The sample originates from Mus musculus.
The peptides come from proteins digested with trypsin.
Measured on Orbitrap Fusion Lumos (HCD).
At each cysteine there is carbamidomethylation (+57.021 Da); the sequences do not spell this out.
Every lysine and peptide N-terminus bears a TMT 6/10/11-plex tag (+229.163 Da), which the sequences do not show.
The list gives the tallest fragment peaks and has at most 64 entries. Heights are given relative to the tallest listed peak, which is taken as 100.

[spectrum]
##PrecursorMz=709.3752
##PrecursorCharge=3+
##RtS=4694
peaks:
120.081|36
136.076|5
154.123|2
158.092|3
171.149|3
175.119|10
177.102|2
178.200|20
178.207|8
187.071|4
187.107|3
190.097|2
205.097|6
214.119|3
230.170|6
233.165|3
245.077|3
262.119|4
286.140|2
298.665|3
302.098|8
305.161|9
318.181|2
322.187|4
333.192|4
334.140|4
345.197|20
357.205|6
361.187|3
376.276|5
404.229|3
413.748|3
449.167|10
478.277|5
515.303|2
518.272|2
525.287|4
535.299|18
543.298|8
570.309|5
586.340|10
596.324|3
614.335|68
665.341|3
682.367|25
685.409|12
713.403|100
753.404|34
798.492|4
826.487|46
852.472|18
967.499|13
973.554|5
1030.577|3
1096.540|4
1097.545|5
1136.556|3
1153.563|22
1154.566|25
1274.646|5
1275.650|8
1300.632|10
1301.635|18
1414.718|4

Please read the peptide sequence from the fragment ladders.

The neutral mass calculated from the precursor m/z 709.3752 and charge 3+ is 2125.104 Da.

Stepping through the y ions from the C-terminus, beginning from water plus a proton (19.018):
y1 175.119: +156.101 = R
y2 322.187: +147.068 = F
y(n) 478.277: +156.090 = possibly R, or G + V (order not shown)
y(n) 535.299: +57.022 = G
y(n) 682.367: +147.068 = F
y(n) 753.404: +71.037 = A
y(n) 852.472: +99.068 = V
y(n) 967.499: +115.027 = D
y(n) 1096.540: +129.041 = E
y(n) 1153.563: +57.023 = G
y(n) 1300.632: +147.069 = F
Interval from the last y ion to the full peptide (MH+): 825.48 = an open gap

Series: b; read from: N-terminus; start: a proton (1.007):
b1 345.197: +344.190 = D with the terminal +229.16
b3 543.298: +198.101 = possibly P + T (order not shown)
b4 614.335: +71.037 = A
b5 713.403: +99.068 = V
b6 826.487: +113.084 = L/I
b7 973.554: +147.067 = F
b8 1030.577: +57.023 = G
b10 1274.646: +244.069 = possibly D + E, or M(+15.99) + P (order not shown)

These steps get as far as D<gap 198.101>AVLFGEDVAFG<gap 156.090>FR, leaving the gaps open. Each L may be isoleucine.

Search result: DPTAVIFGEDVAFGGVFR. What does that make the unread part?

The gap of 198.101 is PT, calculated 198.100.
The gap of 156.090 is GV, calculated 156.090.
Its calculated mass is 2125.105 Da, and the precursor gives 2125.104.

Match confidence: 99%
Explained peaks:
immonium F 120.081
y1-NH3 158.092
y1 175.119
FG-CO internal 177.102
GE internal 187.071
FG internal 205.097
GGV internal 214.119
tag ion 230.170
ED internal 245.077
FGG internal 262.119
DVA internal 286.140
GED internal 302.098
y2-NH3 305.161
IFG internal 318.181
y2 322.187
FGE internal 334.140
b1 345.197
FGGV internal 361.187
y3-NH3 404.229
FGED internal 449.167
y4 478.277
a3 515.303
y5-NH3 518.272
b3-H2O 525.287
y5 535.299
b3 543.298
a4 586.340
b4-H2O 596.324
b4 614.335
y6-NH3 665.341
y6 682.367
a5 685.409
b5 713.403
y7 753.404
a6 798.492
b6 826.487
y8 852.472
y9 967.499
b7 973.554
b8 1030.577
y10 1096.540
y11 1153.563
y11 isotope 1154.566
b10 1274.646
b10 isotope 1275.650
y12 1300.632